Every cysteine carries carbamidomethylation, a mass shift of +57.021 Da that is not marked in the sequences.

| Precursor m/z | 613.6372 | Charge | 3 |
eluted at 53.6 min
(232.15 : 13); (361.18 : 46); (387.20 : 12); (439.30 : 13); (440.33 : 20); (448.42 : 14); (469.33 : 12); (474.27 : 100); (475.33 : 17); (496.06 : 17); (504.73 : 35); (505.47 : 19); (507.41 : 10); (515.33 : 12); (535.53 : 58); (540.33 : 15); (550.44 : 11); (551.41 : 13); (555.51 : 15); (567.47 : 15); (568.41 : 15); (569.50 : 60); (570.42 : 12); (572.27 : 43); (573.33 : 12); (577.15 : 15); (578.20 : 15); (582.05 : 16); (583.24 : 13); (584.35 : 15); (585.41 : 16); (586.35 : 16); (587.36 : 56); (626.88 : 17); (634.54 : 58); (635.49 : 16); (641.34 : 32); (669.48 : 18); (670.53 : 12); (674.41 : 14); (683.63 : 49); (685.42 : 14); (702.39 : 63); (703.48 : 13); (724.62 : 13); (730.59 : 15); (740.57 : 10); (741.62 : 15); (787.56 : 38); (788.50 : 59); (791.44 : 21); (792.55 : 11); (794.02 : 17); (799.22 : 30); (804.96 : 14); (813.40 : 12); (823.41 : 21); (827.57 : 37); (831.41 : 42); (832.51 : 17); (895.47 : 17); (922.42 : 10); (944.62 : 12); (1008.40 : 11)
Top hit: GKPECPPEIEDLLEGR, probability 99%
Molecular formula: C78H127N21O28S
Precursor error: +1.0 ppm
Source protein: C-CAP/cofactor C-like domain-containing protein (TCDM_02345, V5BRP2)
Position in protein: 333-348
Protein's organism: Trypanosoma cruzi
Measured neutral mass: 1837.890 Da
Order taken from the database: G1-K2, P3-C5, P6-E8, G15-R16
Fragment ions:
(232.15 : 13) [y2+]; (361.18 : 46) [y3+]; (387.20 : 12) [?]; (439.30 : 13) [?]; (440.33 : 20) [?]; (448.42 : 14) [b8++]; (469.33 : 12) [?]; (474.27 : 100) [y4+]; (475.33 : 17) [y4+ 13C]; (496.06 : 17) [?]; (504.73 : 35) [b9++]; (505.47 : 19) [?]; (507.41 : 10) [?]; (515.33 : 12) [?]; (535.53 : 58) [?]; (540.33 : 15) [?]; (550.44 : 11) [?]; (551.41 : 13) [?]; (555.51 : 15) [?]; (567.47 : 15) [?]; (568.41 : 15) [?]; (569.50 : 60) [b10++]; (570.42 : 12) [?]; (572.27 : 43) [b5+]; (573.33 : 12) [b5+ 13C]; (577.15 : 15) [?]; (578.20 : 15) [?]; (582.05 : 16) [?]; (583.24 : 13) [?]; (584.35 : 15) [?]; (585.41 : 16) [?]; (586.35 : 16) [?]; (587.36 : 56) [y5+]; (626.88 : 17) [b11++]; (634.54 : 58) [y11++]; (635.49 : 16) [?]; (641.34 : 32) [a6+]; (669.48 : 18) [?]; (670.53 : 12) [?]; (674.41 : 14) [?]; (683.63 : 49) [b12++]; (685.42 : 14) [?]; (702.39 : 63) [y6+]; (703.48 : 13) [y6+ 13C]; (724.62 : 13) [?]; (730.59 : 15) [?]; (740.57 : 10) [?]; (741.62 : 15) [?]; (787.56 : 38) [?]; (788.50 : 59) [?]; (791.44 : 21) [?]; (792.55 : 11) [?]; (794.02 : 17) [?]; (799.22 : 30) [?]; (804.96 : 14) [?]; (813.40 : 12) [y7-H2O+]; (823.41 : 21) [?]; (827.57 : 37) [y14++]; (831.41 : 42) [y7+]; (832.51 : 17) [y7+ 13C]; (895.47 : 17) [b8+]; (922.42 : 10) [?]; (944.62 : 12) [y8+]; (1008.40 : 11) [b9+]

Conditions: Sample organism: Trypanosoma cruzi Dm28c. Sample conditions: strain: Dm28c; genotype: wild type. The proteins underwent trypsin digestion. Acquisition instrument: LTQ Orbitrap XL ETD. Low-resolution MS/MS; allow 0.5 m/z on fragment masses.